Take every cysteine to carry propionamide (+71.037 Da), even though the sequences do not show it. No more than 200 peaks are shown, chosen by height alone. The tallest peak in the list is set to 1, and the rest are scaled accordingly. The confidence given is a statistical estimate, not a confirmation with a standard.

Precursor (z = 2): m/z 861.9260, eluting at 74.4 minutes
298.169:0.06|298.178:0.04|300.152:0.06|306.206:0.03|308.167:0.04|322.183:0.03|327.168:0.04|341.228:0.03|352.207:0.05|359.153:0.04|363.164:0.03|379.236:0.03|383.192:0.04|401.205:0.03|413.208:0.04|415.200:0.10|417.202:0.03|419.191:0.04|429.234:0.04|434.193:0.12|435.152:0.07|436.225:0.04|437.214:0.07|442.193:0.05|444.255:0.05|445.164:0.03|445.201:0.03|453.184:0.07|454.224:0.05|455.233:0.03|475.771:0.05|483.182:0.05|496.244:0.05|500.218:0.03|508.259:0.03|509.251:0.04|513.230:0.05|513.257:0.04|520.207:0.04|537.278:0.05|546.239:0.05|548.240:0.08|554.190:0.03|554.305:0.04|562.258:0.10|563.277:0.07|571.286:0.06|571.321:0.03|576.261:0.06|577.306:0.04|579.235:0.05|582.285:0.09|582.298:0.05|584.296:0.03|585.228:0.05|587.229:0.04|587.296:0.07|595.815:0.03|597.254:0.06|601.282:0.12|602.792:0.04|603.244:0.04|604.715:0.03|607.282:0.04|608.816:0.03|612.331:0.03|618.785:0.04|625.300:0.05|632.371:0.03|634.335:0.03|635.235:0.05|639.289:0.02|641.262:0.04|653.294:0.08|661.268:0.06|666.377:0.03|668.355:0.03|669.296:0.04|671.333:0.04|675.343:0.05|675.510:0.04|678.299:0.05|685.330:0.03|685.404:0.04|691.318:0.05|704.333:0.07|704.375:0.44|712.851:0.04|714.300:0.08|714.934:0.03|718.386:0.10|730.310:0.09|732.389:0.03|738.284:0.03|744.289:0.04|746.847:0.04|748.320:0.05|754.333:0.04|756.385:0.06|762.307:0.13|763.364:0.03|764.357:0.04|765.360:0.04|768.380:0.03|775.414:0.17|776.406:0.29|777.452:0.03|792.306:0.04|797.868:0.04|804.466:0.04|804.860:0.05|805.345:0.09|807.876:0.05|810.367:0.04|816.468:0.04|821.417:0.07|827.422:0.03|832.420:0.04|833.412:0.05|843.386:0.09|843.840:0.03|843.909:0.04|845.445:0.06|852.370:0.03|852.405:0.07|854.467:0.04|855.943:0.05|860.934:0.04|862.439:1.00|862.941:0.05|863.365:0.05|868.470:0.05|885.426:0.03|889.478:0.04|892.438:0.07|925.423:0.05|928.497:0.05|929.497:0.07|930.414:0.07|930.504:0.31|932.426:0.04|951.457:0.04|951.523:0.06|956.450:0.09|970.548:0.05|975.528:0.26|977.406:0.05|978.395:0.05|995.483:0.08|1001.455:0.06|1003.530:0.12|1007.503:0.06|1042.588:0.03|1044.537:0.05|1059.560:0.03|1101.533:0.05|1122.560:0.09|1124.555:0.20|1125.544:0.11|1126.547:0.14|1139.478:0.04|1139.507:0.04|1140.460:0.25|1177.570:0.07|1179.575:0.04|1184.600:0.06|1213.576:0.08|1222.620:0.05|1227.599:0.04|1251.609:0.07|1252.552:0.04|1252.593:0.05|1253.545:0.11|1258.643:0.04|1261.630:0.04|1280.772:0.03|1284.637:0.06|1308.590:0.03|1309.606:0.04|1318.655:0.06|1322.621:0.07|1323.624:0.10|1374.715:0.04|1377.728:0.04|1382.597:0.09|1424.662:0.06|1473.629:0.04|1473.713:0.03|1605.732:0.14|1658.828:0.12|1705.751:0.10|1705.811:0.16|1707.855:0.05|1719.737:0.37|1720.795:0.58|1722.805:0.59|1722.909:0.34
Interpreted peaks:
mz,ion
322.183,y2 +FR
437.214,y3 +D
704.375,y6 +PLG
775.414,y7 +A
975.528,y9 +IS
1122.560,y10 +M[Oxidation]
1251.609,y11 +E
1322.621,y12 +A
300.152,b3 +ADL
401.205,b4 +T
601.282,b6 +AE
748.320,b7 +M[Oxidation]
1258.643,y12-CH4SO
383.192,b4-H2O
454.224,b5-H2O
730.310,b7-H2O
843.386,b8-H2O
930.414,b9-H2O
1001.455,b10-H2O
1323.624,y12+i
Sequences that fit: {"ADLTAEM[Oxidation]ISAPLGDFR": "99%"}
Mods: oxidation on M7
Calculated mass: 1721.8294 Da
Share of listed intensity explained: 14%
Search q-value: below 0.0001
Organism: Homo sapiens
Measured neutral mass: 1721.837 Da
Order not shown by the fragments: A1-L3, I8-S9, P11-G13, F15-R16

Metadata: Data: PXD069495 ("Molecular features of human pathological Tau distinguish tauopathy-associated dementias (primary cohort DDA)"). The sample derives from Homo sapiens. Conditions of this sample: material: cerebral cortex; clinical group: Alzheimer disease; extract: sarkosyl-insoluble fraction. Protein digestion was performed with trypsin. Spectra from timsTOF Pro.